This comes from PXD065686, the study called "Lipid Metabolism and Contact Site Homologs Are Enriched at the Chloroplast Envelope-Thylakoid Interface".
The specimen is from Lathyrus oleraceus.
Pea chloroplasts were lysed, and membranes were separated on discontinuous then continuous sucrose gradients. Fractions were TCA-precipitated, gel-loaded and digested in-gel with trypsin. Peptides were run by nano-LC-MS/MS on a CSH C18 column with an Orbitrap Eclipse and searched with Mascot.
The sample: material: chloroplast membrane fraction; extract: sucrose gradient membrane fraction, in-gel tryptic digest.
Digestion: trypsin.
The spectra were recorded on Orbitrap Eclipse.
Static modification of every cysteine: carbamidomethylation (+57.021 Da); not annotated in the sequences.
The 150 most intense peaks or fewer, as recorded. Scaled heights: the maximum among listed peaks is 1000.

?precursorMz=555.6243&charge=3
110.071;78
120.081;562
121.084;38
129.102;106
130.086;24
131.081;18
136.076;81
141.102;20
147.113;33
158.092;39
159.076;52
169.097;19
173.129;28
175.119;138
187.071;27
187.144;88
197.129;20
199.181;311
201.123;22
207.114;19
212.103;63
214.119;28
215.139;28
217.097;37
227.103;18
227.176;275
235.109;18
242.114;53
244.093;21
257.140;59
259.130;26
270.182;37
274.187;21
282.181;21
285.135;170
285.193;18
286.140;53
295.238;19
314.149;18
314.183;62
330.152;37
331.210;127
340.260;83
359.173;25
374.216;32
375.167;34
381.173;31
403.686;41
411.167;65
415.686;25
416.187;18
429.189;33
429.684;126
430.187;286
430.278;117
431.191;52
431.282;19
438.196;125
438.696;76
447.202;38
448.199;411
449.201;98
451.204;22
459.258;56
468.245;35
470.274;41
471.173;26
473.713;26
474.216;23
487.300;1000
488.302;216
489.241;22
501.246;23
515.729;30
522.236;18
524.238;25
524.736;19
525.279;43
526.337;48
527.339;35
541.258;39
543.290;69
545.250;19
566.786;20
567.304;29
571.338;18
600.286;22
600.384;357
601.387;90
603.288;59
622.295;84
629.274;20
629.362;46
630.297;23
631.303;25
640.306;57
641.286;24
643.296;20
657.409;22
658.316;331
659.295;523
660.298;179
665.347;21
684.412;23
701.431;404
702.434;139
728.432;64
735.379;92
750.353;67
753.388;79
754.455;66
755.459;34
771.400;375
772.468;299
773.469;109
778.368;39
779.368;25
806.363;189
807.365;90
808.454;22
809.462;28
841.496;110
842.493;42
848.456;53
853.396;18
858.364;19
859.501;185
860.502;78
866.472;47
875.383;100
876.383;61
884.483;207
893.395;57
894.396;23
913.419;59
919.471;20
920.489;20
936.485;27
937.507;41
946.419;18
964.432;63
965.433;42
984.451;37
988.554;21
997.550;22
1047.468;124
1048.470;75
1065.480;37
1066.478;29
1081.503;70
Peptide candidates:
  HFYPNFSATLGVGVR (confidence 0.99)
Chemical formula: C78H113N21O20
Precursor error: +2.4 ppm
Explained intensity: 67%
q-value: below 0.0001
Protein's organism: Pisum sativum
Observed mass: 1663.851 Da
Order not fixed by the main ion series: H1-F2
Assigned peaks: {"110.07": "immonium H", "120.08": "immonium F", "121.08": "immonium F isotope", "131.08": "internal-SA-CO", "136.08": "immonium Y", "158.09": "y1-NH3", "159.08": "internal-SA", "175.12": "y1", "187.14": "internal-TL-CO", "197.13": "internal-TL-H2O", "207.11": "internal-FS-CO", "212.10": "internal-PN", "214.12": "internal-GVG", "215.14": "internal-TL", "217.10": "internal-FS-H2O", "235.11": "internal-FS", "257.14": "a2", "270.18": "internal-LGV", "274.19": "y2", "285.14": "b2", "286.14": "b2 isotope", "314.18": "y3-NH3", "330.15": "b5^2", "331.21": "y3", "359.17": "internal-PNF", "375.17": "internal-YPN", "403.69": "b6^2", "430.19": "b3-H2O", "430.28": "y4", "431.19": "b3-H2O isotope", "431.28": "y4 isotope", "438.20": "b7-H2O^2", "438.70": "b7-H2O^2 isotope", "447.20": "b7^2", "448.20": "b3", "449.20": "b3 isotope", "470.27": "y5-NH3", "473.71": "b8-H2O^2", "474.22": "b8-H2O^2 isotope", "487.30": "y5", "488.30": "y5 isotope", "522.24": "internal-FYPN", "524.24": "b9-H2O^2", "524.74": "b9-H2O^2 isotope", "545.25": "b4", "600.38": "y6", "601.39": "y6 isotope", "631.30": "a5", "641.29": "b5-H2O", "659.30": "b5", "660.30": "b5 isotope", "684.41": "y7-NH3", "701.43": "y7", "702.43": "y7 isotope", "754.46": "y8-H2O", "755.46": "y8-H2O isotope", "772.47": "y8", "773.47": "y8 isotope", "778.37": "a6", "779.37": "a6 isotope", "806.36": "b6", "807.37": "b6 isotope", "841.50": "y9-H2O", "842.49": "y9-H2O isotope", "859.50": "y9", "860.50": "y9 isotope", "875.38": "b7-H2O", "876.38": "b7-H2O isotope", "893.40": "b7", "894.40": "b7 isotope", "946.42": "b8-H2O", "964.43": "b8", "965.43": "b8 isotope", "988.55": "y10-H2O", "1047.47": "b9-H2O", "1048.47": "b9-H2O isotope", "1065.48": "b9", "1066.48": "b9 isotope"}